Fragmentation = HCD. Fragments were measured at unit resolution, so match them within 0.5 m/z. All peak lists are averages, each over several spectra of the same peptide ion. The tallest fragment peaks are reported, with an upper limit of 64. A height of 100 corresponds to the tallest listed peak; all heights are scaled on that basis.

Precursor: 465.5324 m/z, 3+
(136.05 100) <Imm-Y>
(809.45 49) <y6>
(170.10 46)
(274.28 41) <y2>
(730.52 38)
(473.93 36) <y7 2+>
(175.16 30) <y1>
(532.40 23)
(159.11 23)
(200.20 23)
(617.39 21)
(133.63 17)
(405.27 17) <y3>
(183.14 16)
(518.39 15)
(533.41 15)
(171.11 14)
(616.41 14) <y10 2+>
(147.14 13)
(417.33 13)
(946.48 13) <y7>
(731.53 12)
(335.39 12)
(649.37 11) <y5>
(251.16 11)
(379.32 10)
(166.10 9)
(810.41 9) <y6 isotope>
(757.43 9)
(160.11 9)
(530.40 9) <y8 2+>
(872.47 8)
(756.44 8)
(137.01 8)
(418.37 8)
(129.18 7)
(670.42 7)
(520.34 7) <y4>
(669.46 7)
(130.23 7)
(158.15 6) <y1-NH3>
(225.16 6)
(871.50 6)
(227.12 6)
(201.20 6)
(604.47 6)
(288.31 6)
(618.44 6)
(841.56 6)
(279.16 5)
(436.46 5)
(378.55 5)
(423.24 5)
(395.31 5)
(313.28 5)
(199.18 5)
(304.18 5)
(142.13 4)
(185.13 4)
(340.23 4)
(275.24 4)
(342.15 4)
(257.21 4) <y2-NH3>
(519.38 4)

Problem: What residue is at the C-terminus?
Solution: R (arginine).

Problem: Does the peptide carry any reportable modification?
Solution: Yes, the following: carbamidomethylation on C6.

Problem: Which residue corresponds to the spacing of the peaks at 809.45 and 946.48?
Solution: With a residue mass of 137.06, histidine (H) matches the gap of 137.03.

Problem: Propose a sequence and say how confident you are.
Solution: YGDIHC(+57.02)EDMVR (confident)

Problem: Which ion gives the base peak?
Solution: m/z 136.05 is labelled Imm-Y, which refers to the immonium ion of tyrosine.

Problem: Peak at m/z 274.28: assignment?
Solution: m/z 274.28 is assigned as y2, that is, the last 2 residues (VR), charge 1+.

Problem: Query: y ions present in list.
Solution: y1, y2, y3, y4, y5, y6, y7, y8 and y10.